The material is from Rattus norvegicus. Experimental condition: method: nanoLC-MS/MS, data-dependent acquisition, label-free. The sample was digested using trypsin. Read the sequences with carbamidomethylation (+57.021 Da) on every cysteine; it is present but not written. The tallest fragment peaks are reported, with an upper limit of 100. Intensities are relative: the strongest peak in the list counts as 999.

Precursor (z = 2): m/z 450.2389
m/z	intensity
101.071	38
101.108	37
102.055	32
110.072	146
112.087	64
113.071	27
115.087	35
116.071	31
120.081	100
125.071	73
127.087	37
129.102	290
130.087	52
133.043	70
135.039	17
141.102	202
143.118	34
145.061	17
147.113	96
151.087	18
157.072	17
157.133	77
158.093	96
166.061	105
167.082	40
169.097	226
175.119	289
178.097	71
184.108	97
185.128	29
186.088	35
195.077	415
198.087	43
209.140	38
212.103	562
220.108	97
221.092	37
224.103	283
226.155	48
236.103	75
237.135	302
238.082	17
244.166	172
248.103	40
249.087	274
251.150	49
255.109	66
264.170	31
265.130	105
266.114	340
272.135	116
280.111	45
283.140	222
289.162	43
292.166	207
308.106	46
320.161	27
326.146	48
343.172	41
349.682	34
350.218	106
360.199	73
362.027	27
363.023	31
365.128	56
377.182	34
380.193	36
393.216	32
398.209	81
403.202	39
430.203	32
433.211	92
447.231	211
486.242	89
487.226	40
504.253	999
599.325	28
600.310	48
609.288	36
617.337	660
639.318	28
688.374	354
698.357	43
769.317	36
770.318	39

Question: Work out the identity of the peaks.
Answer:
y5	504.253
y6	617.337
b2	212.103
b2-NH3	195.077
y7	688.374
b3-NH3	266.114
y1	175.119
PA internal	169.097
b3	283.140
y4	447.231
PA-CO internal	141.102
y2-NH3	272.135
b3-H2O	265.130
a2	184.108
y1-NH3	158.093
y5-H2O	486.242
AL-CO internal	157.133
y3	360.199
immonium R-NH3	112.087
y6-NH3	600.310
y2	289.162
y3-NH3	343.172
y5-NH3	487.226
AN internal	186.088
y8++	393.216
y4-NH3	430.203
AL internal	185.128
y6-H2O	599.325
GS internal	145.061

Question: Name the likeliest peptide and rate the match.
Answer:
  NPALGSANR, secure

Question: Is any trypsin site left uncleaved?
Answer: Missed cleavages: none.

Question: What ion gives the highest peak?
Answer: m/z: 504.253 | Ion: y5 | Description: the last 5 residues (GSANR), charge 1+